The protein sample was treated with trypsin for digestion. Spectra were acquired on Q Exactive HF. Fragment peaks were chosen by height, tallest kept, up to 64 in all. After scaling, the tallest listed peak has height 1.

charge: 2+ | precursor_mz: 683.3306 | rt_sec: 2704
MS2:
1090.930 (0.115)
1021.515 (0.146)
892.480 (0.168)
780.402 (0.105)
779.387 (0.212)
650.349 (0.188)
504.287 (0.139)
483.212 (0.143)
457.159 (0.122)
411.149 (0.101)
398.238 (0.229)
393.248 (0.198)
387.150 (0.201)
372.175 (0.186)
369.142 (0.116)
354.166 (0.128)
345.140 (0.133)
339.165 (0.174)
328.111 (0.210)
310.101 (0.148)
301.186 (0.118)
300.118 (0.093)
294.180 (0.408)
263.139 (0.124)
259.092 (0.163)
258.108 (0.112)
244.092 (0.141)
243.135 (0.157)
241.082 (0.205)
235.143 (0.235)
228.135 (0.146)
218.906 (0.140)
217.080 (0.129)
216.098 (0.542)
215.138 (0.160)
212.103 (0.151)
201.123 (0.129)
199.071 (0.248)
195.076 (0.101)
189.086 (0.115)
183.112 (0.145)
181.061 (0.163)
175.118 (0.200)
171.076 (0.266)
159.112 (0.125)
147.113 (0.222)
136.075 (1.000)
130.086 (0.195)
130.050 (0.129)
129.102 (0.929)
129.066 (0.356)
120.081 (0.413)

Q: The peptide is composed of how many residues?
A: 11 amino acid residues.

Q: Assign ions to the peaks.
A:
120.081	immonium F
129.102	y1-H2O
130.086	y1-NH3
147.113	y1
199.071	b2-NH3
216.098	b2
294.180	y2
328.111	b3-NH3
345.140	b3
354.166	int(EEL-H2O)
369.142	int(EEQ-H2O)
372.175	int(EEL)
387.150	int(EEQ)
393.248	y3
457.159	b4-NH3
504.287	y4-NH3
650.349	y5
779.387	y6
892.480	y7
1021.515	y8

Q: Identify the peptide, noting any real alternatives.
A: TNEELEEQVFK, probability 99%

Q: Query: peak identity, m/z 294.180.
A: It is y2 at m/z 294.180: the last 2 residues (FK), charge 1+.